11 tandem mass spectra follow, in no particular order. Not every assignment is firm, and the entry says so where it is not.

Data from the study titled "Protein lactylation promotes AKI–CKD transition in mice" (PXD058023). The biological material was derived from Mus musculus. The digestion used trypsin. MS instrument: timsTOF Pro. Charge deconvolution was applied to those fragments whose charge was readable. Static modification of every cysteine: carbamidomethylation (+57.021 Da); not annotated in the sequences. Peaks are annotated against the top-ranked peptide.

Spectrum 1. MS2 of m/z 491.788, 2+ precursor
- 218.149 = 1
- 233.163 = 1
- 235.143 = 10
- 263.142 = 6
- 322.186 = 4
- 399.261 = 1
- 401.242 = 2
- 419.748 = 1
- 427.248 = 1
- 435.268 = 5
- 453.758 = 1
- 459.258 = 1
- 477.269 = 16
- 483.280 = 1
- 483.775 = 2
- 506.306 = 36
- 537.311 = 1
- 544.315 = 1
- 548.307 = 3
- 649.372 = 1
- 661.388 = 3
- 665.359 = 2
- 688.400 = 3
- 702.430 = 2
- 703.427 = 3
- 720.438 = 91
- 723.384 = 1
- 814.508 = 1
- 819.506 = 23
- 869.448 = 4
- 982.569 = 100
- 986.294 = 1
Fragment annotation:
- 322.186: y2+ +FR
- 435.268: y3+ +L
- 506.306: y4+ +A
- 720.438: y5+ +K[hydroxyisobutyryl]
- 819.506: y6+ +V
- 263.142: b2+ +YV
- 477.269: b3+ +K[hydroxyisobutyryl]
- 548.307: b4+ +A
- 661.388: b5+ +L
- 459.258: b3-H2O+
- 235.143: a2+
- 483.280: prec-NH3++
- 982.569: prec+
- 399.261: int K[hydroxyisobutyryl]AL
Peptide: YVK[hydroxyisobutyryl]ALFR
Confidence in the match: highly likely

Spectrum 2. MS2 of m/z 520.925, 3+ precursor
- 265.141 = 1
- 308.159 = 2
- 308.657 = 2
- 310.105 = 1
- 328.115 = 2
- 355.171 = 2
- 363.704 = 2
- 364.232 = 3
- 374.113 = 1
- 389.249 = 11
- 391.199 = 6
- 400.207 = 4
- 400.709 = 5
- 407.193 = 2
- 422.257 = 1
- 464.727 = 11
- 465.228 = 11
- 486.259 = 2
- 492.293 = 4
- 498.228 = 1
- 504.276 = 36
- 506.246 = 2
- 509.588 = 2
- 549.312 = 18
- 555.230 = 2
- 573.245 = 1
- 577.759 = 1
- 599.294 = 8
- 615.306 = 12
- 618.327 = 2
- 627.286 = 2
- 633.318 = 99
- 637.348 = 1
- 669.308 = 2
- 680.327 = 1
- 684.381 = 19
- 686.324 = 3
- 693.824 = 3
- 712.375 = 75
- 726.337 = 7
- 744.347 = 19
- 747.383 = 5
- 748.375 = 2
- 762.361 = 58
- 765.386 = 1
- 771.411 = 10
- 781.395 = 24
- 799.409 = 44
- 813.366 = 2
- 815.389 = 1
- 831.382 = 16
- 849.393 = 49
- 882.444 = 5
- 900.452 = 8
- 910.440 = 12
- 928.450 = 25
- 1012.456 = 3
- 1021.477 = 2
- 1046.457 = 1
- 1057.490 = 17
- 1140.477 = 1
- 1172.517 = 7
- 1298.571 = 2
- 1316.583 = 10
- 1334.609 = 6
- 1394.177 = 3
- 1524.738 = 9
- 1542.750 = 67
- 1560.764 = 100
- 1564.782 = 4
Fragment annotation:
- 389.249: y2+ +K[hydroxyisobutyryl]R
- 504.276: y3+ +D
- 633.318: y4+ +E
- 762.361: y5+ +E
- 849.393: y6+ +S
- 1012.456: y7+ +Y
- 364.232: b3+ +IIH
- 492.293: b5+ +GA
- 549.312: b6+ +G
- 712.375: b7+ +Y
- 799.409: b8+ +S
- 400.207: b8++
- 928.450: b9+ +E
- 464.727: b9++
- 1057.490: b10+ +E
- 1172.517: b11+ +D
- 693.824: b12++ +K[hydroxyisobutyryl]
- 615.306: y4-H2O+
- 308.159: y4-H2O++
- 744.347: y5-H2O+
- 831.382: y6-H2O+
- 1316.583: y11-H2O+
- 781.395: b8-H2O+
- 391.199: b8-H2O++
- 910.440: b9-H2O+
- 577.759: b11-H2O++
- 684.381: a7+
- 771.411: a8+
- 900.452: a9+
- 1560.764: prec+
- 465.228: b9++ isotope
Peptide: IIHGAGYSEEDK[hydroxyisobutyryl]R
Confidence in the match: highly likely

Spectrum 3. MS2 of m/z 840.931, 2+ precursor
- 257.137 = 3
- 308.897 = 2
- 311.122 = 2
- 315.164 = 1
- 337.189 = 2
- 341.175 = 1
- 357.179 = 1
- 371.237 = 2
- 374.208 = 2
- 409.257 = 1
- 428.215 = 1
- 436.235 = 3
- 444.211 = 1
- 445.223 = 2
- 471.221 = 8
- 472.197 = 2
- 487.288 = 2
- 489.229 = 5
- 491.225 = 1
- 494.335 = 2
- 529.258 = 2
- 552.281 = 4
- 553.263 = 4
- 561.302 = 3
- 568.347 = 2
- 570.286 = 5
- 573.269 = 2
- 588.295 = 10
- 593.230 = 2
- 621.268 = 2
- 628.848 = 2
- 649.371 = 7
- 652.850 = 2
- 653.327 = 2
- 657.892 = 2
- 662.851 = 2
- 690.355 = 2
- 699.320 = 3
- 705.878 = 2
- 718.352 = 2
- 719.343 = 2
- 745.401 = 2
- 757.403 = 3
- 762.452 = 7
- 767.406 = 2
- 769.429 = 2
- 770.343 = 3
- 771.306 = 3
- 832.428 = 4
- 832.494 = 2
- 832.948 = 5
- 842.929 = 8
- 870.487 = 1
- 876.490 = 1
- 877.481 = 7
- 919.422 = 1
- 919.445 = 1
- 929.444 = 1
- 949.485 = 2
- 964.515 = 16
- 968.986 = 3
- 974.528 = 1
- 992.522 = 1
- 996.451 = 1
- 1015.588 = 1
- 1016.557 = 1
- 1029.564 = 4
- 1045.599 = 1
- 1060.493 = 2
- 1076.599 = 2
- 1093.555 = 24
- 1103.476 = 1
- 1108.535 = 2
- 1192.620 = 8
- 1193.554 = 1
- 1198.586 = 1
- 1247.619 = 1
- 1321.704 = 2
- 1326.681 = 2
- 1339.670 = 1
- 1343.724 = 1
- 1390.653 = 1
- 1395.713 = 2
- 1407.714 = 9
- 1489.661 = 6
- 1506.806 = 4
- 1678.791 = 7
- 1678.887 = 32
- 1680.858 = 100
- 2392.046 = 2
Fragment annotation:
- 649.371: y4+
- 762.452: y5+ +L
- 877.481: y6+ +D
- 964.515: y7+ +S
- 1093.555: y8+ +E
- 1192.620: y9+ +V
- 1407.714: y11+ +SQ
- 489.229: b5+
- 588.295: b6+ +V
- 371.237: y3-CH4SO+
- 1343.724: y11-CH4SO+
- 471.221: b5-H2O+
- 570.286: b6-H2O+
- 315.164: int VSQ
- 357.179: int QVE
- 444.211: int SQVE
Peptide: SSVSQVESDLK[hydroxyisobutyryl]M[Oxidation]LR
Confidence in the match: highly likely

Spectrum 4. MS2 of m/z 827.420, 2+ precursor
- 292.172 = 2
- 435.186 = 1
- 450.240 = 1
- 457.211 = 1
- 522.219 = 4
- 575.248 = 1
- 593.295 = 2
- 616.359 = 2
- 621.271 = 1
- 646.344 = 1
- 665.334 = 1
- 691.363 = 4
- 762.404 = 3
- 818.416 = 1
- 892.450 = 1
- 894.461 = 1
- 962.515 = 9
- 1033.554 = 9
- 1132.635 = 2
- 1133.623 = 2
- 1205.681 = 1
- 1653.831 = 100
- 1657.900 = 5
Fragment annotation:
- 691.363: y5+
- 762.404: y6+ +A
- 962.515: y7+ +K[Lactyl]
- 1033.554: y8+ +A
- 1132.635: y9+ +V
- 522.219: b5+
- 892.450: b8+ +VAK[Lactyl]
- 818.416: prec-H2O++
- 1653.831: prec+
Peptide: TFDSAVAK[Lactyl]ALEHHR
Confidence in the match: about even

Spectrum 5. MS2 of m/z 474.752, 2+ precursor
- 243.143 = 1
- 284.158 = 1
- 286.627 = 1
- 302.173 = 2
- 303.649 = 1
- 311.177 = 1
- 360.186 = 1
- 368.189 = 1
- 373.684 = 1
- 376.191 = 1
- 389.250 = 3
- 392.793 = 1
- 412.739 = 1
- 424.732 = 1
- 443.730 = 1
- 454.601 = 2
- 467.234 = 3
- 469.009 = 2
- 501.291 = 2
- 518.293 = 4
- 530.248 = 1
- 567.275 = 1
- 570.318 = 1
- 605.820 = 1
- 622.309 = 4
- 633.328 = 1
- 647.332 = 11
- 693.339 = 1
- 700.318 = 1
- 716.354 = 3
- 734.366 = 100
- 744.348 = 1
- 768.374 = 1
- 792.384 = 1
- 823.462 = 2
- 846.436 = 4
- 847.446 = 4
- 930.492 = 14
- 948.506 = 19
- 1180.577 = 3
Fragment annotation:
- 389.250: y2+ +K[hydroxyisobutyryl]R
- 518.293: y3+ +E
- 647.332: y4+ +E
- 734.366: y5+ +S
- 847.446: y6+ +L
- 302.173: b3+ +TLS
- 716.354: y5-H2O+
- 284.158: b3-H2O+
Peptide: TLSEEK[hydroxyisobutyryl]R
Confidence in the match: highly likely

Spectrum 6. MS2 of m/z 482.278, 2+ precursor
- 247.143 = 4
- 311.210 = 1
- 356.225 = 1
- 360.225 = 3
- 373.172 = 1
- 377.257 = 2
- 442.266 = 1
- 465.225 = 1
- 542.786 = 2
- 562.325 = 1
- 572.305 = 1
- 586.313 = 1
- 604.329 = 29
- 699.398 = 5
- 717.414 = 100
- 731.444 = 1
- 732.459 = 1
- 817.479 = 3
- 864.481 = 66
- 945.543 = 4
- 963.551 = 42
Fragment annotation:
- 604.329: y4+
- 717.414: y5+ +L
- 864.481: y6+ +F
- 247.143: b2+ +VF
- 360.225: b3+ +L
- 373.172: y3-NH3+
- 586.313: y4-H2O+
- 699.398: y5-H2O+
- 963.551: prec+
- 442.266: int LK[hydroxyisobutyryl]N
Peptide: VFLK[hydroxyisobutyryl]NEK
Confidence in the match: highly likely

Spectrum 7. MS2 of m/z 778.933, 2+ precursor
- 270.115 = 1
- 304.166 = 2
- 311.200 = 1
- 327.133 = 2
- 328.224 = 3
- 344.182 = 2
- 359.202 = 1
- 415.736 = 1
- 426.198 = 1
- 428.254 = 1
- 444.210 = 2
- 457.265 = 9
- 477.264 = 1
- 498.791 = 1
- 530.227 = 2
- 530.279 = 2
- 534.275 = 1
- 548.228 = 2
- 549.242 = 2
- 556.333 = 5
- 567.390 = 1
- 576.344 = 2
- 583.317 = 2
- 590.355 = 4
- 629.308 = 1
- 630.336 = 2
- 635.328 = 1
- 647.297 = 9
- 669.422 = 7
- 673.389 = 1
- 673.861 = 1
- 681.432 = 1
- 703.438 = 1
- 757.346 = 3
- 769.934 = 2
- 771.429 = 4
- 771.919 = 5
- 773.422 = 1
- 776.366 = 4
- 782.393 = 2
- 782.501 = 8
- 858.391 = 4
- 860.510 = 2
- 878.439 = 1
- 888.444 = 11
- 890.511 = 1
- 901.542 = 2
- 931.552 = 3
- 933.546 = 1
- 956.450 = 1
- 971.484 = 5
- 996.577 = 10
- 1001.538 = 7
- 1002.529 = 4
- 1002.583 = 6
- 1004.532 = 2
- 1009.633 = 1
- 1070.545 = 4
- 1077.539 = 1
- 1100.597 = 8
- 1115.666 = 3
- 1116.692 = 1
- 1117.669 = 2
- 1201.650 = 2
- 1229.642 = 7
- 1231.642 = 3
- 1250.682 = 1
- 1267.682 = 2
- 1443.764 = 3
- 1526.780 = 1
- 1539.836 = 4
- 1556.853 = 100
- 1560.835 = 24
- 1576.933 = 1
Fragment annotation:
- 304.166: y2+ +ER
- 548.228: y4+ +ED
- 647.297: y5+ +V
- 888.444: y7+ +LQ
- 1001.538: y8+ +L
- 1100.597: y9+ +V
- 1229.642: y10+ +E
- 1443.764: y11+ +K[hydroxyisobutyryl]
- 328.224: b2+ +LK[hydroxyisobutyryl]
- 457.265: b3+ +E
- 556.333: b4+ +V
- 669.422: b5+ +L
- 782.501: b6+ +L
- 1009.633: b8+ +QV
- 530.227: y4-H2O+
- 757.346: y6-H2O+
- 311.200: b2-NH3+
- 769.934: prec-H2O++
- 1556.853: prec+
Peptide: LK[hydroxyisobutyryl]EVLLQVEDER
Confidence in the match: highly likely

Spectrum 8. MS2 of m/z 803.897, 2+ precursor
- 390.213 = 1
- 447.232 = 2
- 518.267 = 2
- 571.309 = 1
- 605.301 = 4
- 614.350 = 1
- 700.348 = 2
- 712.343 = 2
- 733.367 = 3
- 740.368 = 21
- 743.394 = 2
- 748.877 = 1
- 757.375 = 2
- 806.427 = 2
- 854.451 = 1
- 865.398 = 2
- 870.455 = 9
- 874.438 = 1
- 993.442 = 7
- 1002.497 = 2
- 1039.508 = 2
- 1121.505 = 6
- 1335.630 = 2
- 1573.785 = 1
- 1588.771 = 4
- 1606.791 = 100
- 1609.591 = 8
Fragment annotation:
- 390.213: y3+ +SQR
- 447.232: y4+ +G
- 518.267: y5+ +A
- 605.301: y6+ +S
- 733.367: y7+ +Q
- 993.442: y9+ +EM
- 1121.505: y10+ +Q
- 1335.630: y11+ +K[hydroxyisobutyryl]
- 614.350: b5+
- 743.394: b6+ +E
- 874.438: b7+ +M
- 1002.497: b8+ +Q
- 1606.791: prec+
Peptide: ALSK[hydroxyisobutyryl]QEMQSAGSQR
Confidence in the match: highly likely

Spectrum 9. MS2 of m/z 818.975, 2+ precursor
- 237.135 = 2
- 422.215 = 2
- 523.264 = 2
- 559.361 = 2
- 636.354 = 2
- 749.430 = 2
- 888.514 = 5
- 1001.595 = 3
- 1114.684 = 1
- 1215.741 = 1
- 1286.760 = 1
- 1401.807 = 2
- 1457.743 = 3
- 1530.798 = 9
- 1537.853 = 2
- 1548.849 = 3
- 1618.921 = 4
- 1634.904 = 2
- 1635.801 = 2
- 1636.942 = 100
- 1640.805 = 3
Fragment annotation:
- 559.361: y4+
- 888.514: y7+ +LSE
- 1001.595: y8+ +I
- 1114.684: y9+ +L
- 1215.741: y10+ +T
- 1286.760: y11+ +A
- 1537.853: y13+ +HN
- 237.135: b2+ +VH
- 422.215: b4+ +NA
- 523.264: b5+ +T
- 636.354: b6+ +L
- 749.430: b7+ +I
- 1636.942: prec+
Peptide: VHNATLILSEGLK[hydroxyisobutyryl]R
Confidence in the match: highly likely

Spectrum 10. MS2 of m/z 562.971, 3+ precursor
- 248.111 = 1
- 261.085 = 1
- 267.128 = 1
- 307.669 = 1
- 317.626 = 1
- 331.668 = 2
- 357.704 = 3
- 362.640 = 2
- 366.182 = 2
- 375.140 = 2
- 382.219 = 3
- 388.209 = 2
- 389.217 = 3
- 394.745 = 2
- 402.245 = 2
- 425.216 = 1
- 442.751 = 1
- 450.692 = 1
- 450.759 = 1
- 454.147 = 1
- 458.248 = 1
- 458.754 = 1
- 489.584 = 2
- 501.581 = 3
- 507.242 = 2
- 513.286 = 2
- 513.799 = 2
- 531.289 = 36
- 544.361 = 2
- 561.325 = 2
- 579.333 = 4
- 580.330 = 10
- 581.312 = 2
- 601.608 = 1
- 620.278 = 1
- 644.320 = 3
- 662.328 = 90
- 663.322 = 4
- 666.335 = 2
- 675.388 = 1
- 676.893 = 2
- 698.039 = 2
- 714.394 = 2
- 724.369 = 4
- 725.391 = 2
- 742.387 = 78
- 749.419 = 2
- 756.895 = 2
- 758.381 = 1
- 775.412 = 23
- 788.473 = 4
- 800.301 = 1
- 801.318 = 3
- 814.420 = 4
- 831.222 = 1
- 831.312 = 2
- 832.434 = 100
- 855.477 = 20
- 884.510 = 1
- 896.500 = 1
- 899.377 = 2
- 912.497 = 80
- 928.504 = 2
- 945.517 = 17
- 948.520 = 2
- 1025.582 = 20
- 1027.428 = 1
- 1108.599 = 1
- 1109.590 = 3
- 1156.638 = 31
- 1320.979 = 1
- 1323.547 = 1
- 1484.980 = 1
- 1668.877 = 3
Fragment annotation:
- 402.245: y3+ +NLR
- 531.289: y4+ +E
- 662.328: y5+ +M
- 331.668: y5++
- 775.412: y6+ +L
- 388.209: y6++
- 832.434: y7+ +G
- 945.517: y8+ +L
- 1108.599: y9+ +Y
- 579.333: b4+
- 742.387: b5+ +Y
- 855.477: b6+ +L
- 912.497: b7+ +G
- 1025.582: b8+ +L
- 513.286: b8++
- 1156.638: b9+ +M
- 756.895: b12++ +ENL
- 644.320: y5-H2O+
- 758.381: y6-NH3+
- 814.420: y7-H2O+
- 928.504: y8-NH3+
- 248.111: b2-H2O+
- 561.325: b4-H2O+
- 724.369: b5-H2O+
- 714.394: a5+
Peptide: HQVK[hydroxyisobutyryl]YLGLMENLR
Confidence in the match: highly likely

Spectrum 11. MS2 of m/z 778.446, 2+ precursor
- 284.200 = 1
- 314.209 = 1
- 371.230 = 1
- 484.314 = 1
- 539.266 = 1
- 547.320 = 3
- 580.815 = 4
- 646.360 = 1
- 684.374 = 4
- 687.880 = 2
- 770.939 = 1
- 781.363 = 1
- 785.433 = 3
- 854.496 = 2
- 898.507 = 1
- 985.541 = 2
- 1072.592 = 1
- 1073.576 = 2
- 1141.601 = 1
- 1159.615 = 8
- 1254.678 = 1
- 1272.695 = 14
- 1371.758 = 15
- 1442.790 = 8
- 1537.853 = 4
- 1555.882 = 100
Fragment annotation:
- 547.320: y3+ +WK[hydroxyisobutyryl]K
- 684.374: y4+ +H
- 785.433: y5+ +T
- 898.507: y6+ +L
- 985.541: y7+ +S
- 1072.592: y8+ +S
- 1159.615: y9+ +S
- 1272.695: y10+ +L
- 1371.758: y11+ +V
- 1442.790: y12+ +A
- 284.200: b3+ +LAV
- 484.314: b5+ +LS
- 1141.601: y9-H2O+
- 1254.678: y10-H2O+
- 854.496: b9-H2O+
- 1555.882: prec+
- 371.230: int AVLS
Peptide: LAVLSSSLTHWK[hydroxyisobutyryl]K
Confidence in the match: highly likely